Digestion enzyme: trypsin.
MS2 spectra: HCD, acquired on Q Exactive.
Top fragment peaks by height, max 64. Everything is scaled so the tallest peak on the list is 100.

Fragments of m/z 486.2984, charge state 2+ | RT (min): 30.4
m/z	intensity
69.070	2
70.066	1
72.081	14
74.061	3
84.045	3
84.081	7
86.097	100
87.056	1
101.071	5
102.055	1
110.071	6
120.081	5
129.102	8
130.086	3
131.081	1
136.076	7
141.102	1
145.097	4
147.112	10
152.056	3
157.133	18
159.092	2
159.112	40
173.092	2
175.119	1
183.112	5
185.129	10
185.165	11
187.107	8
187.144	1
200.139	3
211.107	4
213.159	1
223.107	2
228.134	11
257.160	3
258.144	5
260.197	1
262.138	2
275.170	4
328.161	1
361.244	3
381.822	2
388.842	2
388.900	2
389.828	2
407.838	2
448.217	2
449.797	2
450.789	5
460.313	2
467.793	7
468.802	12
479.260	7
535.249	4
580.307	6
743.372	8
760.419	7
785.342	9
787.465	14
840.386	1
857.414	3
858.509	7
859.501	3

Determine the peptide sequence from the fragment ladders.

The neutral mass of the precursor (m/z 486.2984, 2+) is 970.582 Da.

y series, reading in from the C-terminus, initial value water plus a proton (19.018):
y1 147.112: +128.094 = K
y2 260.197: +113.085 = L/I
y3 361.244: +101.047 = T
y4 460.313: +99.069 = V
y ion 787.465: +327.152 = a gap of unknown composition
y ion 858.509: +71.044 = A
Remainder from the last y ion to MH+: 113.08 = L/I

Together the steps give LA(327.152 Da)VTLK, with each open stretch written as its mass. Each L may be isoleucine.

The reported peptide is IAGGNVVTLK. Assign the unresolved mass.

327.152 = GGNV (calculated 327.154)
The peptide's calculated mass is 970.581 Da.

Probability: 99%
Explained peaks: 147.112 [y1], 260.197 [y2], 361.244 [y3], 460.313 [y4], 787.465 [y8], 858.509 [y9], 185.129 [b2], 129.102 [y1-H2O], 130.086 [y1-NH3], 157.133 [a2], 328.161 [int. GGNV], 72.081 [imm V], 74.061 [imm T], 84.081 [imm K-NH3], 86.097 [imm L/I], 87.056 [imm N]